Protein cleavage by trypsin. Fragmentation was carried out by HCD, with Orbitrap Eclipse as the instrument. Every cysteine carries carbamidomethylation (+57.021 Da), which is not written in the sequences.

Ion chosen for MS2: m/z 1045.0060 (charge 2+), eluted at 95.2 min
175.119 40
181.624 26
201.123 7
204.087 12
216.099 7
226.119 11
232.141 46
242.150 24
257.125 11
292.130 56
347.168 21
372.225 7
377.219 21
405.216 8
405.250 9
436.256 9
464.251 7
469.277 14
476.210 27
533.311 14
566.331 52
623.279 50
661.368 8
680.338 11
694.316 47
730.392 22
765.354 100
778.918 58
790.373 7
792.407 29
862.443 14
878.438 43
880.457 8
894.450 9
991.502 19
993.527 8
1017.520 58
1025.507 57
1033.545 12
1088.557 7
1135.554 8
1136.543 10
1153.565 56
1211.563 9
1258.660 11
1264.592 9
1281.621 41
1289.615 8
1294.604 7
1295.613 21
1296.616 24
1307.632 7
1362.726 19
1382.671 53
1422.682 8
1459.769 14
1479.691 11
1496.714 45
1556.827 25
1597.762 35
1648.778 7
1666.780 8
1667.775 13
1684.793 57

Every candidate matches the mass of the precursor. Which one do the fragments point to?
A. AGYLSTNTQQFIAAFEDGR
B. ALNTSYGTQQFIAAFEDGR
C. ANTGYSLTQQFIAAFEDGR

The answer is A. Tally of matched b and y ions: 18 for A, 13 for B and 13 for C.

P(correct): 0.99
Fragment ions:
765.354 → y7
1025.507 → y9
1684.793 → y15
292.130 → b3
1153.565 → y10
1382.671 → y12
623.279 → y5
694.316 → y6
232.141 → y2
1496.714 → y13
878.438 → y8
1281.621 → y11
175.119 → y1
1597.762 → y14
476.210 → y4
377.219 → a4
347.168 → y3
1667.775 → y15-17
1479.691 → y13-17
257.125 → int. QQ
1136.543 → y10-17
1211.563 → b11
1264.592 → y11-17
405.216 → b4
1666.780 → y15-18
1135.554 → y10-18
790.373 → b8-18
201.123 → int. LS
1307.632 → b12-17
216.099 → int. TN
Probably mixed in: LQPPPLQQMPQPPTQQQVTILQQPPPLQAMQQPPPQK (4+), giving b2 242.150, y3 372.225, b4 436.256, y4 469.277, b5 533.311, y5 566.331, b9 1033.545, b11 1258.660, y12 1362.726, y13 1459.769, y14 1556.827